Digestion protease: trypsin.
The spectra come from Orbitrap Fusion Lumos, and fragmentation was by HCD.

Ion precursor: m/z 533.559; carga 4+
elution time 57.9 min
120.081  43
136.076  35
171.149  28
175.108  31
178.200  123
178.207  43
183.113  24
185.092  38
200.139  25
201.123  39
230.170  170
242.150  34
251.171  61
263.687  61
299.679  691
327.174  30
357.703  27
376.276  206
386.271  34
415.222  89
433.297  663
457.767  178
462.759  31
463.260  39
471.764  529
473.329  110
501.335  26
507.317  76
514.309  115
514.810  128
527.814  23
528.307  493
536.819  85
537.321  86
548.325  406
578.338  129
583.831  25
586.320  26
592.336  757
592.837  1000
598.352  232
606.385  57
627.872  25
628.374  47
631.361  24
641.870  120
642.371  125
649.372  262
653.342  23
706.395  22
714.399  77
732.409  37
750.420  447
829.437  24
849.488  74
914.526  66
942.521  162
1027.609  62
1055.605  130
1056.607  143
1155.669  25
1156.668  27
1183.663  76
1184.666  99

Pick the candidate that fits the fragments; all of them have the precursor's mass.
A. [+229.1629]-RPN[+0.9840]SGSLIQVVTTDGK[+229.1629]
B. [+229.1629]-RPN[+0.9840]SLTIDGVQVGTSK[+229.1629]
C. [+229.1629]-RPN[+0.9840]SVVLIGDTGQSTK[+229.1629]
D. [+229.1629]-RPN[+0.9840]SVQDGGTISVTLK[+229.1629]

A fits best.

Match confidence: confident
Ion assignments: 183.113 = int. SL-H2O; 201.123 = int. SL; 230.170 = tag ion; 242.150 = int. IQ; 299.679 = b3++; 376.276 = y1; 386.271 = b1; 415.222 = b6++; 433.297 = y2; 462.759 = b7-H2O++; 471.764 = b7++; 528.307 = b8++; 548.325 = y3; 592.336 = b9++; 592.837 = b9++ iso1; 598.352 = b3; 631.361 = y4-H2O; 641.870 = b10++; 642.371 = b10++ iso1; 649.372 = y4; 732.409 = y5-H2O; 750.420 = y5; 829.437 = b6; 849.488 = y6; 914.526 = a7; 942.521 = b7; 1027.609 = a8; 1055.605 = b8; 1056.607 = b8 iso1; 1155.669 = a9; 1156.668 = a9 iso1; 1183.663 = b9; 1184.666 = b9 iso1